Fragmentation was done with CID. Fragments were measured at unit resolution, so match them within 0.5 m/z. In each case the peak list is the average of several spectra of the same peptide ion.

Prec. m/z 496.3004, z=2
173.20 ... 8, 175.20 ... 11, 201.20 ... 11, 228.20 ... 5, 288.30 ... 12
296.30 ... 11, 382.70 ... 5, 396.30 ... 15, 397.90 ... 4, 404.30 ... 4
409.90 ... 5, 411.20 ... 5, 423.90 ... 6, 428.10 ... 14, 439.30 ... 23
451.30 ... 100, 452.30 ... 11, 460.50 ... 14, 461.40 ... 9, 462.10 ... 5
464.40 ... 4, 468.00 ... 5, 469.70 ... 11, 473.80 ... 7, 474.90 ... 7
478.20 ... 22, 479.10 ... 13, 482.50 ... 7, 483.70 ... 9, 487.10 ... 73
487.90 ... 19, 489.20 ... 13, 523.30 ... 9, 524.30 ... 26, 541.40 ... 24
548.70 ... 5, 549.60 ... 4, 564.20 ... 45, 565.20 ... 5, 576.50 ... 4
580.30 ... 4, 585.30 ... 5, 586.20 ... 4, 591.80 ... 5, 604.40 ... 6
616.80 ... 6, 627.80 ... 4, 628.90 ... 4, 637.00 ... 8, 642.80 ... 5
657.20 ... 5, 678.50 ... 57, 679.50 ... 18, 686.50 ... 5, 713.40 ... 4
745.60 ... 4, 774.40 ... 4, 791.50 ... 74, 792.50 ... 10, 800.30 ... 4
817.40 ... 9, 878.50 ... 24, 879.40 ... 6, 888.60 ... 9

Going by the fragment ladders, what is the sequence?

Precursor record: m/z 496.3004 | charge 2+ | neutral mass 990.586 Da.

The y series goes from the C-terminus, and its starting value is water plus a proton (19.018):
y1 175.20: +156.18 = R
y2 288.30: +113.10 = L/I
y3 451.30: +163.00 = Y
y4 564.20: +112.90 = L/I
y5 678.50: +114.30 = N
y6 791.50: +113.00 = L/I
y7 878.50: +87.00 = S
The gap from the last y ion to the whole peptide (MH+) is 113.09, which corresponds to L/I

b ladder from the N-terminus, baseline proton = 1.007:
b2 201.20: +200.19 = a mass that would fit A + E, or C + P, or L/I + S, or T + V
b ion 541.40: +340.20 = a stretch that the mass alone does not identify
b ion 817.40: +276.00 = a mass that would fit E + F, or E + M(+15.99), or L/I + Y
Gap from the last b ion to MH+ - H2O: 156.18 = R

This spectrum was matched to LSLNIYLR, which has a computed mass of 990.586 Da. The masses do not tell L from I, so that choice is not read from the ladders.

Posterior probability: 0.99
Ion assignments: 175.20 is y1, 288.30 is y2, 451.30 is y3, 564.20 is y4, 678.50 is y5, 791.50 is y6, 396.30 is y6 2+, 878.50 is y7, 201.20 is b2, 541.40 is b5, 817.40 is b7, 774.40 is y6-NH3, 296.30 is b3-H2O, 411.20 is b4-NH3, 523.30 is b5-H2O, 524.30 is b5-NH3, 686.50 is b6-H2O, 173.20 is a2, 487.10 is prec-H2O 2+, 452.30 is y3 isotope, 565.20 is y4 isotope, 679.50 is y5 isotope, 792.50 is y6 isotope, 879.40 is y7 isotope